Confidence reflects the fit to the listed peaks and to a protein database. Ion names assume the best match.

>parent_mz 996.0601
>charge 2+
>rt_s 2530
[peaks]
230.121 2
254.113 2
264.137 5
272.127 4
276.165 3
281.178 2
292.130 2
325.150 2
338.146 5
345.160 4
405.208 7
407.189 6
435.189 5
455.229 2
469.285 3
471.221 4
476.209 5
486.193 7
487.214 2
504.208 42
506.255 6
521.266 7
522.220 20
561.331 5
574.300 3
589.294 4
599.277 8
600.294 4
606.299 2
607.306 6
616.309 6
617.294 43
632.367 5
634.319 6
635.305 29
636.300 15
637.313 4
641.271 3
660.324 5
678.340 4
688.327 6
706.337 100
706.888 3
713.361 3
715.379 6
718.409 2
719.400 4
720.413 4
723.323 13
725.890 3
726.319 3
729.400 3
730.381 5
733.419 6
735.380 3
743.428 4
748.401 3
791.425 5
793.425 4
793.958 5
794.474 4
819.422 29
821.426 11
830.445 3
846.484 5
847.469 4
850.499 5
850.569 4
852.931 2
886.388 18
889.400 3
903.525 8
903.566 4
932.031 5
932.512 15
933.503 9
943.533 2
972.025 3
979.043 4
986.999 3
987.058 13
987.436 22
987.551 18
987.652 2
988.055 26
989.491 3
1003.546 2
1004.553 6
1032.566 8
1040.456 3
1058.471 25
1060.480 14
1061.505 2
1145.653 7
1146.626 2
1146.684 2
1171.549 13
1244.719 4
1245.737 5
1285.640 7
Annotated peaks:
561.331: y6
632.367: y7 +A
733.419: y8 +T
903.525: y10 +GI
1032.566: y11 +E
1145.653: y12 +I
1244.719: y13 +V
743.428: y15 2+ +QI
793.958: y16 2+ +T
850.499: y17 2+ +L
932.031: y18 2+ +Y
292.130: b2 +QY
405.208: b3 +L
506.255: b4 +T
634.319: b5 +Q
616.309: b5-H2O
617.294: b5-NH3
729.400: b6-H2O
730.381: b6-NH3
264.137: a2
987.058: p-H2O 2+
987.551: p-NH3 2+
988.055: p-NH3 2+ isotope
Call: QYLTQIVIEGITAAGGTKK, secure
Modified residues: none
Elemental formula: C89H151N23O28
Explained intensity: 25%
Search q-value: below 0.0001
Protein: Large ribosomal subunit protein bL21 (rplU, A0A1G5ART7)
Location: 91-109
Precursor neutral mass: 1990.106 Da
Residues whose order the peaks leave open: G10-I11, A14-K19

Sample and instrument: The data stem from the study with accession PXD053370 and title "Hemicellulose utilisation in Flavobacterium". The sample was taken from Flavobacterium sp. F52. Whole-cell proteomics of Flavobacterium strains grown on xyloglucan versus glucose as sole carbon source to identify the machinery for xyloglucan utilisation. Triplicate cultures were compared by label-free quantification, revealing an induced polysaccharide utilisation locus (XyGUL). Conditions of this sample: strain: DSM2064 (UW101); material: whole cells; medium: minimal A medium with xyloglucan. Digested with trypsin. These spectra were measured on Orbitrap Fusion.